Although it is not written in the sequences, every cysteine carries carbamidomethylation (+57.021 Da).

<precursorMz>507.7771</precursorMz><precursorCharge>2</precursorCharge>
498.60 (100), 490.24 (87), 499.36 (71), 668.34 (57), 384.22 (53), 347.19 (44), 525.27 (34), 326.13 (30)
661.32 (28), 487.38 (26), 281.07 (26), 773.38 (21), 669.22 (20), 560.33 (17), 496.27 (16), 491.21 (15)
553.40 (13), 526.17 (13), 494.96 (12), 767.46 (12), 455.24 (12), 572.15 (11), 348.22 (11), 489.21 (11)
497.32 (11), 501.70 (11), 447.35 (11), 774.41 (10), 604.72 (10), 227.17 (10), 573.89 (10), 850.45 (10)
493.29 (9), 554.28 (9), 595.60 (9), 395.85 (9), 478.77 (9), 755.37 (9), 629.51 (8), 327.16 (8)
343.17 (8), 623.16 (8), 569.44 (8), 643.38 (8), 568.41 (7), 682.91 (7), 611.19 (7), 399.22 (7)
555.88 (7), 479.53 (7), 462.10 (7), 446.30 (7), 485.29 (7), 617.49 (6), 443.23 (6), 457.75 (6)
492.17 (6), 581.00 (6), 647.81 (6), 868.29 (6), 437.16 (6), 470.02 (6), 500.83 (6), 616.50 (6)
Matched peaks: {"precursor-H2O^2": 498.60, "b6": 668.34, "y3": 347.19, "a3": 326.13, "y6": 661.32, "y7-NH3": 773.38, "b6 13C": 669.22, "y5": 560.33, "b4": 455.24, "y7-NH3 13C": 774.41, "b8-H2O": 850.45, "y7^2": 395.85, "b7": 755.37, "y6-H2O": 643.38, "y4": 446.30, "b8": 868.29, "b4-H2O": 437.16}
Possible peptides:
1) (pyro)-QLETNVSLK [almost certain, 99%]
Modifications: cyclisation to pyroglutamate on the N-terminus; Precursor mass error: +0.3 ppm; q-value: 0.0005; From protein: NAD-dependent epimerase/dehydratase domain-containing protein (KP509_25G030000, A0A8T2RR85); Residues: 154-162; Protein's organism: Ceratopteris richardii; Order not fixed by the main ion series: Q1-L2

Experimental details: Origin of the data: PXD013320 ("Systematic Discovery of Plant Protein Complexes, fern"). In terms of species, the sample is from Ceratopteris richardii. Experimental condition: run type: fraction series; material: frond extract; extract: native extract, size exclusion chromatography. Peptides were produced with trypsin as the protease. The instrument was Orbitrap Fusion. Low-resolution MS/MS; allow 0.5 m/z on fragment masses.